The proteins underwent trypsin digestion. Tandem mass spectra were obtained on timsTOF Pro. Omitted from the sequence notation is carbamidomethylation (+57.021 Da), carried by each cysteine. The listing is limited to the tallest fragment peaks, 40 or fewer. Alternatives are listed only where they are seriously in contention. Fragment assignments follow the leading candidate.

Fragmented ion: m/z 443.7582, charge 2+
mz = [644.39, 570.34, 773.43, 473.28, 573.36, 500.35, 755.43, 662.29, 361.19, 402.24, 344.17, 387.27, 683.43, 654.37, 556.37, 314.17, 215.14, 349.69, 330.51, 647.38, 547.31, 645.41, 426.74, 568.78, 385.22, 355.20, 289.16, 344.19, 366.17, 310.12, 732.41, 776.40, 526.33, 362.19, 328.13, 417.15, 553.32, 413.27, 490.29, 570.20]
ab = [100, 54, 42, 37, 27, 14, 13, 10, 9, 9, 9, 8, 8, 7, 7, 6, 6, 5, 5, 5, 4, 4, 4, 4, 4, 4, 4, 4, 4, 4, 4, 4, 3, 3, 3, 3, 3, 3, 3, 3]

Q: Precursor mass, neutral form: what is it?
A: 885.502 Da, obtained as 2 × (m/z − 1.00728).

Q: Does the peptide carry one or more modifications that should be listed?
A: None.

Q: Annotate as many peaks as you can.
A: 361.19 -> y2, 573.36 -> y4, 644.39 -> y5, 773.43 -> y6, 314.17 -> b3, 344.17 -> y2-NH3, 755.43 -> y6-H2O, 215.14 -> a2

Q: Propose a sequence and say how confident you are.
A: LEAVIWR
Reliability: good, 90%
Other contenders: none

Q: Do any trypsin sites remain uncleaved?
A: Zero missed sites.

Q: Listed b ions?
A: b3.

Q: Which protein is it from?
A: Exodeoxyribonuclease 7 large subunit (xseA, Q578P4), residues 66 to 72.